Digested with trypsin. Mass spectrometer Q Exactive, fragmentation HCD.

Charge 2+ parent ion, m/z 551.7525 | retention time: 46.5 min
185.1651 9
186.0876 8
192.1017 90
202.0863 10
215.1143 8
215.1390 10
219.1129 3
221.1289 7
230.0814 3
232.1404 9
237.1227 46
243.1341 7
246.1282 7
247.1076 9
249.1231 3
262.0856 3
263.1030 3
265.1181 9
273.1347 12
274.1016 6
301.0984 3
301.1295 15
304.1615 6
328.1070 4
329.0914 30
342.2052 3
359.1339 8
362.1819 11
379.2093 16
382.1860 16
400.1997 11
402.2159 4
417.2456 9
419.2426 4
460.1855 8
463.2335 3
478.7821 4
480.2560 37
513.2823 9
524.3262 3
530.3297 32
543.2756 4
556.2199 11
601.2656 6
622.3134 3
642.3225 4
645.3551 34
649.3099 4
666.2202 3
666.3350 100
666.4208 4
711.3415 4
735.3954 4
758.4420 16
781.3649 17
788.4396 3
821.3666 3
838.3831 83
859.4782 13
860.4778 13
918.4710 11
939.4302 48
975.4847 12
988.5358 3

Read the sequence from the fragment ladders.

With a charge of 2+, the precursor at m/z 551.7525 amounts to 1101.490 Da as a neutral molecule.

y-ion series, C-terminus onward, starting at 19.018 (water plus a proton):
y2 232.1404: +213.1226 = possibly G + R, or N + V (order not shown)
y3 379.2093: +147.0689 = F
y4 480.2560: +101.0467 = T
y5 666.3350: +186.0790 = W
y6 781.3649: +115.0299 = D
y7 838.3831: +57.0182 = G
y8 939.4302: +101.0471 = T
Last y ion to MH+: 163.07 = Y

Result: YTGDWTF<gap 213.1226>, incomplete where a mass is shown.

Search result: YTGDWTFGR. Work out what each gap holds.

213.1226: GR, 213.123 by calculation
The whole peptide comes to 1101.488 Da, against 1101.490 measured.

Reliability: high
Fragment assignments: {"y2": 232.14, "y3": 379.21, "y4": 480.26, "y5": 666.34, "y6": 781.36, "y7": 838.38, "y8": 939.43, "b2": 265.12, "y2-NH3": 215.11, "y3-NH3": 362.18, "y4-NH3": 463.23, "y5-NH3": 649.31, "b2-H2O": 247.11, "a2": 237.12, "internal TF-CO": 221.13, "internal TF": 249.12, "internal TGD": 274.10, "internal GDW": 359.13, "internal TGDW": 460.19}
Further peaks fit a co-eluting peptide: QGC(+57.02)LDLLER [z=2] - b2 186.09, y2 304.16, y3 417.25, y4 530.33, y5 645.36, y6 758.44, y7 918.47